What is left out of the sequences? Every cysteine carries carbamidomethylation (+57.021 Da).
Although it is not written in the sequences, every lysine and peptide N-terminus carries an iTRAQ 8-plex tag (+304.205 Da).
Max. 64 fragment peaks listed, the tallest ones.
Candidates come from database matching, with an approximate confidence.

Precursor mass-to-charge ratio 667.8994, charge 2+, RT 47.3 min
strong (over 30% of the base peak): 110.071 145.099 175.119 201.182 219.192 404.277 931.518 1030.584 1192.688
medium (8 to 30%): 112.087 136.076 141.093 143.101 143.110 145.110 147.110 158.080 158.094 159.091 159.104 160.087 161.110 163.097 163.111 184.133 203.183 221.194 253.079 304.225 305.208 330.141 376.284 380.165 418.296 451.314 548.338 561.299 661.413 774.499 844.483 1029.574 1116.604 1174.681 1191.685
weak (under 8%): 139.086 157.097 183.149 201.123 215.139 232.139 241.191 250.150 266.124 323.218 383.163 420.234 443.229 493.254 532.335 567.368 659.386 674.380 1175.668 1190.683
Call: VSGLLTIGDR, 99%
Modifications: only the fixed ones; Error: -2.2 ppm; Cleavages seen: 6 of 9; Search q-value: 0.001; Protein match: ATP citrate synthase (C7M84_016871, A0A3R7PAD7); Protein positions: 818-827; Species: Penaeus vannamei; Residues the ladder does not order: T6-D9
Fragment ions:
175.119  y1 +R
561.299  y5
674.380  y6 +L
844.483  y8 +GL
931.518  y9 +S
404.277  b1 +V
548.338  b3 +SG
661.413  b4 +L
774.499  b5 +L
158.094  y1-NH3
330.141  y3-NH3
443.229  y4-NH3
376.284  a1
659.386  precursor-NH3++
112.087  imm(R-NH3)

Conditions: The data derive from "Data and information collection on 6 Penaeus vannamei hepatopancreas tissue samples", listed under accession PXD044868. The origin of the sample is Penaeus vannamei. Sample details: material: hepatopancreas; treatment: white spot syndrome virus infection; time: 12 h post infection. The digest was prepared with trypsin. Spectrometer: Q Exactive HF.